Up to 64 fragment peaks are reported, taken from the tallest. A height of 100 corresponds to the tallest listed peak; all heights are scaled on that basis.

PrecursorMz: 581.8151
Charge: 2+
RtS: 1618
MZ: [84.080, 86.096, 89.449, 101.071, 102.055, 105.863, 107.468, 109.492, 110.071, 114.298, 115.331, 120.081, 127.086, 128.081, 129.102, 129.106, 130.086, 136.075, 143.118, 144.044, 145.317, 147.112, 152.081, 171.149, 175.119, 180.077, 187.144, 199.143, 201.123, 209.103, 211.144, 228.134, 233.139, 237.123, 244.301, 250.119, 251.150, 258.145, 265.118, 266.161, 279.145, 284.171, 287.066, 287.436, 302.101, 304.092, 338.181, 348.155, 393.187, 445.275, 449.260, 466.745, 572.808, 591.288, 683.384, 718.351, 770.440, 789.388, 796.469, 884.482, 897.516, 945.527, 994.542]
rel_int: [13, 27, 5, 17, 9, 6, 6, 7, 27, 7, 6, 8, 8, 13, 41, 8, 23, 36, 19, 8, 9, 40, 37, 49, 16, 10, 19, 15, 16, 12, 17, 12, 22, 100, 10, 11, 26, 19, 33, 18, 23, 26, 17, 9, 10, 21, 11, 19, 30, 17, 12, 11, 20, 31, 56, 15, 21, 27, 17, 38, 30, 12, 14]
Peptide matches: {"[Acetyl]-HVNPEVAVQK": "fair, 80%"}
Neutral mass: 1161.616 Da
Explained peaks: imm(K-NH3) at 84.080; imm(Q) at 101.071; imm(E) at 102.055; imm(H) at 110.071; y1-H2O at 129.102; y1-NH3 at 130.086; y1 at 147.112; a1 at 152.081; b1 at 180.077; a2 at 251.150; y2-NH3 at 258.145; b2 at 279.145; b3 at 393.187; y4 at 445.275; parent-H2O²⁺ at 572.808; b6 at 718.351; y7 at 770.440; b7 at 789.388; y8 at 884.482

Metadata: Species: Prevotella intermedia ATCC 25611 = DSM 20706. Anaerobic culture 24 h; membrane, vesicle and culture fluid fractions; partial TFMS deglycosylation; SDS-PAGE into 12 gel segments, in-gel trypsin digestion; nanoLC-MS/MS on Orbitrap Fusion Lumos with FAIMS (-25/-45 V), HCD and targeted CID. Recorded for this sample: strain: ATCC 25611; medium: brain-heart infusion and tryptic soy broth with hemin, vitamin K and cysteine; time: 24 h growth. Peptides were generated by digestion with trypsin. Spectrometer: Orbitrap Fusion Lumos.